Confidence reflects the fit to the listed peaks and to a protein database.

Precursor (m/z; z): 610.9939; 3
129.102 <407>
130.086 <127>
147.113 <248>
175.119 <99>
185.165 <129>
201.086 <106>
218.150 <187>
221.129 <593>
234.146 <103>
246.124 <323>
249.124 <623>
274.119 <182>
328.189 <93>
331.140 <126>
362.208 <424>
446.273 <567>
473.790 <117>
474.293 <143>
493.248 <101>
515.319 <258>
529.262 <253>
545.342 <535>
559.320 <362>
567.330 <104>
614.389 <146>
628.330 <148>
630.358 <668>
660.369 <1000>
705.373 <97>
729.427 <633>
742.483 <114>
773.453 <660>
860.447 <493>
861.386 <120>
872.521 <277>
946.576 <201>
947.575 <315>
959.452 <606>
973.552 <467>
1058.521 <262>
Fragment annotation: y1 +R at 175.119 | y4 +GIT at 446.273 | y5 +V at 545.342 | y6 +D at 660.369 | y7 +I at 773.453 | y8 +V at 872.521 | b2 +AE at 201.086 | b9 at 959.452 | b10 +V at 1058.521 | y12-NH3++ at 628.330 | internal VID at 328.189
Proposed peptide: AEMVKDDAVVIDVGITR 90%
Chemical formula: C78H135N21O27S
Theoretical neutral mass: 1829.9557 Da
Precursor error: +2.3 ppm
Matched intensity: 35%
Cleavages seen: 7 of 16
Protein match: Bifunctional protein FolD (folD, F0RF32)
Protein positions: 220-236
Organism: Cellulophaga lytica
Observed mass: 1829.960 Da
Residues the ladder does not order: A1-E2, M3-V9, G14-T16
Likely co-fragmented peptide: SWGFKVPTVAK (2+), giving y1 at 147.113 | y2 at 218.150 | b2 at 274.119 | b3 at 331.140 | y5 at 515.319 | y6 at 614.389 | b6 at 705.373 | y7 at 742.483 | y9 at 946.576

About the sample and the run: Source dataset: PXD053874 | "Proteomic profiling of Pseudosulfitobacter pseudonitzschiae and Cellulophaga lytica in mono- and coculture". Species in the dataset: Cellulophaga lytica and Pseudosulfitobacter pseudonitzschiae. Recorded for this sample: material: cells from agar colonies; medium: RMAR agar (1.2% agar). Digestion protease: trypsin. MS2 spectra: HCD, acquired on Orbitrap Exploris 480.